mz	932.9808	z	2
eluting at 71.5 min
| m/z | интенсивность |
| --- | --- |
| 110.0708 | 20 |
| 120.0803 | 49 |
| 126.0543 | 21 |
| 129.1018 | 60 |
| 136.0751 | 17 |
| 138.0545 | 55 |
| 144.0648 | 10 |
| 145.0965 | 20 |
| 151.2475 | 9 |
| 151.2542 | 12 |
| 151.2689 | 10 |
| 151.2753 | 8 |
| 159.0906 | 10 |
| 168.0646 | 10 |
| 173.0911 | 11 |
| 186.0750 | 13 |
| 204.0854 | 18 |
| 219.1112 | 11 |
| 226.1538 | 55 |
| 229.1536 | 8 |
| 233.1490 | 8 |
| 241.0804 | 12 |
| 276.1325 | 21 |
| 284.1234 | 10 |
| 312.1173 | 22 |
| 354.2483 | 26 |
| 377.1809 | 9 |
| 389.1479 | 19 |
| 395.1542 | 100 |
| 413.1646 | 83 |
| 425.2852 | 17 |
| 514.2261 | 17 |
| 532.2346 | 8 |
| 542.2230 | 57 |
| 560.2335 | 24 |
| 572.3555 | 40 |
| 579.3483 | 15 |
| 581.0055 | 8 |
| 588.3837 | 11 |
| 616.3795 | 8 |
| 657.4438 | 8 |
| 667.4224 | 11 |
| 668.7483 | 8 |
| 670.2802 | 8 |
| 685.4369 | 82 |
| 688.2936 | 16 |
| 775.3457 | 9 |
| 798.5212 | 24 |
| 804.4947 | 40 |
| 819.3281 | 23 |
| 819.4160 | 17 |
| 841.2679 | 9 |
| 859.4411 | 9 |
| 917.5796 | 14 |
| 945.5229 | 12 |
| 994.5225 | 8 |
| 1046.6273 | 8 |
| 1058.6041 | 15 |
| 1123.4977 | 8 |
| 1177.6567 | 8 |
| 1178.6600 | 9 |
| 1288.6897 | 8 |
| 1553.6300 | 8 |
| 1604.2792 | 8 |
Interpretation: [-17.0265]-QEATFQMELPKKAFIT
How sure: 99%
Mods: cyclisation to pyroglutamate on the N-terminus
Molecular formula: C86H133N19O25S
Calculated monoisotopic mass: 1863.9441 Da
Precursor mass error: +1.6 ppm
Intensity explained: 55%
Backbone bonds with an ion: 10 of 15
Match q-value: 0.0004
Protein: Inter-alpha-trypsin inhibitor heavy chain H4 (ITIH4, Q14624)
Protein's organism: Homo sapiens
Precursor neutral mass: 1863.947 Da
Order not fixed by the main ion series: Q1-E2, P10-K11, K12-F14, I15-T16
Peaks accounted for: 120.0803 is immonium F | 233.1490 is y(2) | 241.0804 is b(2) | 284.1234 is a(3) | 312.1173 is b(3) | 354.2483 is PKK internal | 377.1809 is TFQ internal | 389.1479 is QME internal | 395.1542 is b(4)-H2O | 413.1646 is b(4) | 425.2852 is PKKA internal | 532.2346 is a(5) | 542.2230 is b(5)-H2O | 560.2335 is b(5) | 572.3555 is PKKAF internal | 579.3483 is y(5) | 670.2802 is b(6)-H2O | 685.4369 is PKKAFI internal | 688.2936 is b(6) | 804.4947 is y(7) | 819.3281 is b(7) | 917.5796 is y(8) | 1046.6273 is y(9) | 1177.6567 is y(10) | 1178.6600 is y(10) iso1 | 1288.6897 is y(11)-NH3

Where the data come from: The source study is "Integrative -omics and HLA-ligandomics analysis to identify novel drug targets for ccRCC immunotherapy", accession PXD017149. Sample: Homo sapiens. Experimental condition: material: tumor tissue; clinical group: clear cell renal cell carcinoma; extract: HLA class II peptides (Tü39 and L243 immunoprecipitation). The analysis was done without digesting the sample with a protease. Instrument: LTQ Orbitrap (fragmentation by HCD).